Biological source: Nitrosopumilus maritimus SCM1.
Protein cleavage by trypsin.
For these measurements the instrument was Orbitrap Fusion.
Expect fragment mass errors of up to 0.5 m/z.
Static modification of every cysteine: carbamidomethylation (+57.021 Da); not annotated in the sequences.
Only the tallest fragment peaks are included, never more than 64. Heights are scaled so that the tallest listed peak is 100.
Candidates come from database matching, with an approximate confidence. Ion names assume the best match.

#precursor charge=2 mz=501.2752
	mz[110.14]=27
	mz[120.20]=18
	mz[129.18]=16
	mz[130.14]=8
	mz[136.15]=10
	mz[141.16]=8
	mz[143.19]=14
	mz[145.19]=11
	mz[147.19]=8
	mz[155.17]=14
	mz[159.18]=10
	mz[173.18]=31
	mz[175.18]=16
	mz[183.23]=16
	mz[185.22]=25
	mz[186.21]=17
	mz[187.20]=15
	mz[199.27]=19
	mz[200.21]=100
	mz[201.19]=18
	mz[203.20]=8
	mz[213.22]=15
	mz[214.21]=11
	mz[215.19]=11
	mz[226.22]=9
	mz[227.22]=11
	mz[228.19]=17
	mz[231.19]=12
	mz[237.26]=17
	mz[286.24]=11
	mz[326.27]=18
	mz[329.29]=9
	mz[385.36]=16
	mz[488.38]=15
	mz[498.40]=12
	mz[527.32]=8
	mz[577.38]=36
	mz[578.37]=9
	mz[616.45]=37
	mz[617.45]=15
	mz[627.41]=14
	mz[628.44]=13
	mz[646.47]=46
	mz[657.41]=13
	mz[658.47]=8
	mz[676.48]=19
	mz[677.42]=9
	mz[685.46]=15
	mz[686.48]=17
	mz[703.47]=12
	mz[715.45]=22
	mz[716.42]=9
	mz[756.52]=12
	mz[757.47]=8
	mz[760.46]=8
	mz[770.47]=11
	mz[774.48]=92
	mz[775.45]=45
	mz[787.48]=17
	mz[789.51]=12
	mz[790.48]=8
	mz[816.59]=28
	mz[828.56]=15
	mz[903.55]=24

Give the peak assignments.
y1 +K (147.19), y3 +HT (385.36), y4 +I (498.40), y5 +E (627.41), y6 +F (774.48), b2 +NI (228.19), y1-H2O (129.18), y2-NH3 (231.19), a2 (200.21), imm. H (110.14), imm. F (120.20), y6 iso1 (775.45)

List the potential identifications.
NIFEIHTK (0.99)